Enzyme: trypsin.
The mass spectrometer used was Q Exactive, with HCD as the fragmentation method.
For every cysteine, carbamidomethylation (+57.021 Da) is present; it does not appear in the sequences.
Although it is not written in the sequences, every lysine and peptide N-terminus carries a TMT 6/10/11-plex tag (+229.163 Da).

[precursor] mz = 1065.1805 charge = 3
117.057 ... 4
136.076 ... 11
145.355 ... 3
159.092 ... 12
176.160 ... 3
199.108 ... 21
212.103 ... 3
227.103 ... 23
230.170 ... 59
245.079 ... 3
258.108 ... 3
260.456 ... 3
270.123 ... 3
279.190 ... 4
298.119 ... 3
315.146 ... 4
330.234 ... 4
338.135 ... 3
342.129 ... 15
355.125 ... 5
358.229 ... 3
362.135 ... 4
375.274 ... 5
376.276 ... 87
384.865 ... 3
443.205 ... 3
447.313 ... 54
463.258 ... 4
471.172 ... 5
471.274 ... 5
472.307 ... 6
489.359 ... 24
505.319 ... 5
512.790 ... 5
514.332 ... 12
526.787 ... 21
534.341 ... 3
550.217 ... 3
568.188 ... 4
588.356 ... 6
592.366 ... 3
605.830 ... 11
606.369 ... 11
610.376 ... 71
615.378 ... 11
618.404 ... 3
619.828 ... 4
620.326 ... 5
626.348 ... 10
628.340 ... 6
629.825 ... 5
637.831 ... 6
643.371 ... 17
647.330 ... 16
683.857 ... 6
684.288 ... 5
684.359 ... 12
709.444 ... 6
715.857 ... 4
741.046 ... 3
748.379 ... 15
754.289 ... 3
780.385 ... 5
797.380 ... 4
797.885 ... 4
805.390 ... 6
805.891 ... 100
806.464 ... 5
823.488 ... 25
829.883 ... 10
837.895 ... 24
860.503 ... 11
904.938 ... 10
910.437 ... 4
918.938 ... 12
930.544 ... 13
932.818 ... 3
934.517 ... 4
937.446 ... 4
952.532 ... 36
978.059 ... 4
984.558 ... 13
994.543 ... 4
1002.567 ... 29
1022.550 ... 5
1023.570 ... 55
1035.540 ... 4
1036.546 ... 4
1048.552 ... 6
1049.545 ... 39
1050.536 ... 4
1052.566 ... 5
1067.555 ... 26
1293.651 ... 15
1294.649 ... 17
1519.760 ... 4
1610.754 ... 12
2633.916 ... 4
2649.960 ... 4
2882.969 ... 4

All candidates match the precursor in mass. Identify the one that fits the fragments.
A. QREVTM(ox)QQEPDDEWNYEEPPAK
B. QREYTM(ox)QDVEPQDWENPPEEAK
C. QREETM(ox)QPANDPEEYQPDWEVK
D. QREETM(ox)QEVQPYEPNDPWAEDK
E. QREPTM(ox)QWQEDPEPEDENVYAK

Answer: E (QREPTM(ox)QWQEDPEPEDENVYAK). The number of matched b and y ions is 5 for A, 5 for B, 7 for C, 4 for D and 16 for E.

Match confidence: 99%
Peak identities:
136.076: immonium Y
159.092: immonium W
199.108: int. PT
227.103: int. EP
230.170: whole tag
245.079: int. ED
258.108: int. QE
315.146: int. QW
330.234: a1
342.129: int. EDP
358.229: b1
376.276: y1
443.205: int. QWQ
447.313: y2
471.172: int. EDPE
514.332: b2
592.366: y3-H2O
610.376: y3
615.378: a3
626.348: b3-NH3
643.371: b3
647.330: y9(2+)
684.288: int. PEDENV
709.444: y4
715.857: b9(2+)
780.385: b10(2+)
806.464: y5-NH3
823.488: y5
837.895: b11(2+)
934.517: y6-H2O
937.446: y14-H2O(2+)
952.532: y6
1049.545: y7-H2O
1050.536: y7-NH3
1052.566: b7-CH4SO
1067.555: y7
1293.651: y9
1294.649: y9 M+1
1519.760: y11